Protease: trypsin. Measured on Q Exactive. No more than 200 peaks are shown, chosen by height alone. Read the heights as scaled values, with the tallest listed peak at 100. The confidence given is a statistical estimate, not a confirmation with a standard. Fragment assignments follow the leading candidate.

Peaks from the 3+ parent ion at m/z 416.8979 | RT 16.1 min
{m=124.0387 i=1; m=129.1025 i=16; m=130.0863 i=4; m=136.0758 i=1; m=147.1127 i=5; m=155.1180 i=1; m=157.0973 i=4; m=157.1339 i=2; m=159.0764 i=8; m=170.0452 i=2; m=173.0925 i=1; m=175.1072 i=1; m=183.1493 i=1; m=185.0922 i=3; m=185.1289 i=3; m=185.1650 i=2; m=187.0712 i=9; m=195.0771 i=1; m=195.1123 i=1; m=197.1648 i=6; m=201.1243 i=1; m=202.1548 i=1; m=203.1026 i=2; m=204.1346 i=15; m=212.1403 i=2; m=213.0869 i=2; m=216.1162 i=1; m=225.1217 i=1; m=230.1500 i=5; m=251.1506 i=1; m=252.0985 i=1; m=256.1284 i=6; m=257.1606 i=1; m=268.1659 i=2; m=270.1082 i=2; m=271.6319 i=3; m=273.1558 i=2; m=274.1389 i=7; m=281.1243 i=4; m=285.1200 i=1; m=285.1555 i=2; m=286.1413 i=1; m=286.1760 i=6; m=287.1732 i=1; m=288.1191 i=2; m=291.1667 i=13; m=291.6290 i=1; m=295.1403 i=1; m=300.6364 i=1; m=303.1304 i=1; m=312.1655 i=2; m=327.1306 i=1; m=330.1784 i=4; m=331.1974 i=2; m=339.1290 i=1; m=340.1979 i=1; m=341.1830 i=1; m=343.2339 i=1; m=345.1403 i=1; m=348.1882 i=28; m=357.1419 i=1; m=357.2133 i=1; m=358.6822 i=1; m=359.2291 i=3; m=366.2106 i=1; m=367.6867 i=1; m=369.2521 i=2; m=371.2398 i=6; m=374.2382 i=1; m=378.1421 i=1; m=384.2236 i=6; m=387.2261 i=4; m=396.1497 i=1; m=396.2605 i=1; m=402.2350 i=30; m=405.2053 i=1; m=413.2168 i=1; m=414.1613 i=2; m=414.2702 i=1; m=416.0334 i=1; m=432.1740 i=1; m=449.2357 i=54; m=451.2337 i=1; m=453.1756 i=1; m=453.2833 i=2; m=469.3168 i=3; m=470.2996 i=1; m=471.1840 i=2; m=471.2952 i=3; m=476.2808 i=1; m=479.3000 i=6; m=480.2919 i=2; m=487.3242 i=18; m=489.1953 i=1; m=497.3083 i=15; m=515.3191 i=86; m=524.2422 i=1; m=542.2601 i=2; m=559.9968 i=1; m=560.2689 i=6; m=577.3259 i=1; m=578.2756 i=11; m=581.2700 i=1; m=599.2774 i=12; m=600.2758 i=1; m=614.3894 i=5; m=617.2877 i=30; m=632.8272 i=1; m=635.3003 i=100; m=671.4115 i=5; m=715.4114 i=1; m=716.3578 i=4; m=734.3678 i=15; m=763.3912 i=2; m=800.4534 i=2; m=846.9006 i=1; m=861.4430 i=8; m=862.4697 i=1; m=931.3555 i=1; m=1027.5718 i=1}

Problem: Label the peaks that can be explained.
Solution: 147.1127 = y1; 204.1346 = y2; 291.1667 = y3; 348.1882 = y4; 449.2357 = y5; 225.1217 = y5^2; 578.2756 = y6; 635.3003 = y7; 734.3678 = y8; 367.6867 = y8^2; 230.1500 = b2; 331.1974 = b3; 402.2350 = b4; 515.3191 = b5; 614.3894 = b6; 671.4115 = b7; 800.4534 = b8; 129.1025 = y1-H2O; 130.0863 = y1-NH3; 273.1558 = y3-H2O; 274.1389 = y3-NH3; 330.1784 = y4-H2O; 216.1162 = y5-H2O^2; 560.2689 = y6-H2O; 617.2877 = y7-H2O; 716.3578 = y8-H2O; 358.6822 = y8-H2O^2; 451.2337 = y10-NH3^2; 212.1403 = b2-H2O; 157.0973 = b3-H2O^2; 384.2236 = b4-H2O; 497.3083 = b5-H2O; 202.1548 = a2; 374.2382 = a4; 487.3242 = a5; 157.1339 = internal AI-CO; 159.0764 = internal TG; 173.0925 = internal TA; 175.1072 = internal TT-CO; 185.0922 = internal TT-H2O; 185.1289 = internal AI; 187.0712 = internal GE; 203.1026 = internal TT; 268.1659 = internal TAI-H2O; 270.1082 = internal GET-H2O; 286.1413 = internal VGE; 286.1760 = internal TAI; 288.1191 = internal GET; 303.1304 = internal TGSG; 345.1403 = internal GETG; 387.2261 = internal TTAI

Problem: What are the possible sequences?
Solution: KTTAIVGETGSGK [0.99]

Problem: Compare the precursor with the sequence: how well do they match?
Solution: -0.2 ppm, based on a calculated m/z of 416.8980.

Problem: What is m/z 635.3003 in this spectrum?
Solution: The ion y7 gives the peak at m/z 635.3003; it corresponds to the last 7 residues (GETGSGK), charge 1+.

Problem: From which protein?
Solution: Multidrug resistance protein 1 (PF3D7_0523000, Q7K6A5), residues 1155 to 1167.

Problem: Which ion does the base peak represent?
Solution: The peak at m/z 635.3003 comes from y7, that is, the last 7 residues (GETGSGK), charge 1+.